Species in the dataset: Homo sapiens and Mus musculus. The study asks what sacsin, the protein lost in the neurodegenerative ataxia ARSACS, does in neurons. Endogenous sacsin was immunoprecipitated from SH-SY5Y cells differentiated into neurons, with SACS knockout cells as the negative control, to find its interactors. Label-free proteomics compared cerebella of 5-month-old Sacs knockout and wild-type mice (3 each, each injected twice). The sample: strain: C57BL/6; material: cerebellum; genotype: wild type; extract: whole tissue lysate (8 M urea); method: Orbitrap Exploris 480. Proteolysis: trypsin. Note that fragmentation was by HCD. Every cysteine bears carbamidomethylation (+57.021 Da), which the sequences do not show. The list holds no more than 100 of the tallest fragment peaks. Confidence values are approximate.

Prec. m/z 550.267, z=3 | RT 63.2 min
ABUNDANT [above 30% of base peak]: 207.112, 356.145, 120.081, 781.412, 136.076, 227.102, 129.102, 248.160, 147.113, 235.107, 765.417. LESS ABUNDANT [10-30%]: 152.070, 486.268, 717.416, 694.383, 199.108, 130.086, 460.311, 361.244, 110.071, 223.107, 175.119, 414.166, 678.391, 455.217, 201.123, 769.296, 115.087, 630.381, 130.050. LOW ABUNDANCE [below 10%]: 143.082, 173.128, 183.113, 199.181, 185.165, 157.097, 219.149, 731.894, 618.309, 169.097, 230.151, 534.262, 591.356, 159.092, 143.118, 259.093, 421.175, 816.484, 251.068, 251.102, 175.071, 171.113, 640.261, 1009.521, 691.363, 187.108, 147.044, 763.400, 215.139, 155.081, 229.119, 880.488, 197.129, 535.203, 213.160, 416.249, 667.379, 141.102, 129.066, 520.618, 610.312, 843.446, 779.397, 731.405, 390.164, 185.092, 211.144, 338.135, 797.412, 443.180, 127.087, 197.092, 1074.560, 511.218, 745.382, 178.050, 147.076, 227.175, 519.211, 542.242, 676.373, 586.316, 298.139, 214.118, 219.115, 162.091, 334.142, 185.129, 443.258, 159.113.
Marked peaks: nothing assigned
First choice: none found
Measured neutral mass: 1647.779 Da